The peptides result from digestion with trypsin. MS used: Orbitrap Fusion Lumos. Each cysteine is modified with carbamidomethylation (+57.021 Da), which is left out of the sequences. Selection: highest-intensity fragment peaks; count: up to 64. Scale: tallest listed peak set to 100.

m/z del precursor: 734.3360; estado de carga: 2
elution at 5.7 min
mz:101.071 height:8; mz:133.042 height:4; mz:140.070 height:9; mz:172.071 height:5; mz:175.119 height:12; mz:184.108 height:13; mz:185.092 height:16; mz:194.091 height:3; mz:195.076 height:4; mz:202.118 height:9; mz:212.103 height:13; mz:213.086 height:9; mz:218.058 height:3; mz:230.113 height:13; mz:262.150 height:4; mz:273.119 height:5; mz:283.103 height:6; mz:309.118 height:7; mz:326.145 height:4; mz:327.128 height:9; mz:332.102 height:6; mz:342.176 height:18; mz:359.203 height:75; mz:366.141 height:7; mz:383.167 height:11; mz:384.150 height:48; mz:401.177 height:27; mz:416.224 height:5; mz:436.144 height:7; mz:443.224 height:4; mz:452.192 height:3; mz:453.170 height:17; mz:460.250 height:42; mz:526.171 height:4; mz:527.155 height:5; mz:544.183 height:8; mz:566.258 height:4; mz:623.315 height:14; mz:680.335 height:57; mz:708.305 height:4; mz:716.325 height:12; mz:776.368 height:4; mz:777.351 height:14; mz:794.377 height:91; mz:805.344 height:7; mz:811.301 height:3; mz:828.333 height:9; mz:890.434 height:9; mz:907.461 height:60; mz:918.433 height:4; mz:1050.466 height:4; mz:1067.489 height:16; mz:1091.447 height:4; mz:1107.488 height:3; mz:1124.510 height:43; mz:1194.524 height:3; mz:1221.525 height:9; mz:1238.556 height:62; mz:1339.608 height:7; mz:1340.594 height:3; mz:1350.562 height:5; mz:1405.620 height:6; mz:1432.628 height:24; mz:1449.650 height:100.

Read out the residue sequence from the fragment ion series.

Precursor m/z = 734.3360, charge = 2+, neutral mass = 1466.657 Da.

Start at 19.018 (water plus a proton) and follow the y series from the C-terminus:
y1 175.119: +156.101 = R
y2 262.150: +87.031 = S
y3 359.203: +97.053 = P
y4 460.250: +101.047 = T
y5 623.315: +163.065 = Y
y6 680.335: +57.020 = G
y7 794.377: +114.042 = N
y8 907.461: +113.084 = L/I
y9 1067.489: +160.028 = C(+57.02)
y10 1124.510: +57.021 = G
y11 1238.556: +114.046 = N
y12 1339.608: +101.052 = T
MH+ - last y ion: 128.06 = Q

b series (read from the N-terminus; start 1.007, a proton):
b2 230.113: +229.106 = a gap that fits Q + T (order open)
b4 401.177: +171.064 = a gap that fits G + N (order open)

Peptide match QTNGCLNGYTPSR; calc. mass 1466.657 Da. Telling L from I takes more than these masses.

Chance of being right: 0.99
Labelled peaks:
  175.119 y(1) +R
  262.150 y(2) +S
  359.203 y(3) +P
  460.250 y(4) +T
  623.315 y(5) +Y
  680.335 y(6) +G
  794.377 y(7) +N
  907.461 y(8) +L
  1067.489 y(9) +C
  1124.510 y(10) +G
  1238.556 y(11) +N
  1339.608 y(12) +T
  230.113 b(2) +QT
  401.177 b(4) +NG
  342.176 y(3)-17
  443.224 y(4)-17
  776.368 y(7)-18
  777.351 y(7)-17
  890.434 y(8)-17
  1050.466 y(9)-17
  1107.488 y(10)-17
  1221.525 y(11)-17
  212.103 b(2)-18
  213.086 b(2)-17
  326.145 b(3)-18
  327.128 b(3)-17
  383.167 b(4)-18
  384.150 b(4)-17
  544.183 b(5)-17
  828.333 b(8)-17
  1091.447 b(10)-18
  101.071 a(1)
  202.118 a(2)
  172.071 int NG
  185.092 int PS
  218.058 int GC
  273.119 int TNG
  332.102 int NGC
  133.042 immonium C(cam)